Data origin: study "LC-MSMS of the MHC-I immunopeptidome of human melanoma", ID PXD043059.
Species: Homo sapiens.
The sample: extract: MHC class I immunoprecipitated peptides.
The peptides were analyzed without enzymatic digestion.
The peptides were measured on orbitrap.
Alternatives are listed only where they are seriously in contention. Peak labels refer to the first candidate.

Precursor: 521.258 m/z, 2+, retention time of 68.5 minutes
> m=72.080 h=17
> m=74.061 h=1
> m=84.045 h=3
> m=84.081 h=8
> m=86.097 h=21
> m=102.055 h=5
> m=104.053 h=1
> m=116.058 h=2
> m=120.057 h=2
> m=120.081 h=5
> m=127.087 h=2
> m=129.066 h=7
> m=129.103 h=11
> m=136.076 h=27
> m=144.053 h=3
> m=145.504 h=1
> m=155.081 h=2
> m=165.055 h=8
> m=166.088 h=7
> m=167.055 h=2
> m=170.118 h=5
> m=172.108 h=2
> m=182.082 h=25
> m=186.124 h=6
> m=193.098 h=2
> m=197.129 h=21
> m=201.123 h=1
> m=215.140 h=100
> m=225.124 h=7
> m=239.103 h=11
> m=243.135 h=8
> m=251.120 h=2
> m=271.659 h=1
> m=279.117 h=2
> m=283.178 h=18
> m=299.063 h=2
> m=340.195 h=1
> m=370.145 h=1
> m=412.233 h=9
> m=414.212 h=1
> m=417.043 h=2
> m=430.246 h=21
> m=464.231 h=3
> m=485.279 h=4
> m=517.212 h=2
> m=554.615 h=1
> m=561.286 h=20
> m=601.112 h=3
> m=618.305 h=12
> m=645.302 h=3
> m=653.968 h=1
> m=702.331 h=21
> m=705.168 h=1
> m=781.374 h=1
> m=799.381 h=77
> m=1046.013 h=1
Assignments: 182.082 (y1 +Y) | 239.103 (y2 +G) | 370.145 (y3 +M) | 517.212 (y4 +F) | 645.302 (y5 +K) | 702.331 (y6 +G) | 799.381 (y7 +P) | 243.135 (b2 +EI) | 225.124 (b2-H2O) | 102.055 (a1) | 215.140 (a2) | 127.087 (internal PG-CO) | 155.081 (internal PG) | 186.124 (internal GK) | 251.120 (internal FM-CO) | 279.117 (internal FM) | 283.178 (internal PGK) | 430.246 (internal PGKF) | 464.231 (internal GKFM) | 561.286 (internal PGKFM) | 618.305 (internal PGKFMG) | 84.045 (imm. E-H2O) | 84.081 (imm. K-NH3) | 86.097 (imm. L/I) | 104.053 (imm. M) | 120.081 (imm. F) | 136.076 (imm. Y)
Candidate sequences:
  EIPGKFMGY: 0.99
Molecular formula: C49H72N10O13S; Cleavages seen: 7 of 8; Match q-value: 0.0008; From protein: 1-phosphatidylinositol 3-phosphate 5-kinase (PIKFYVE, Q9Y2I7); Precursor neutral mass: 1040.501 Da; Residues whose order the peaks leave open: E1-I2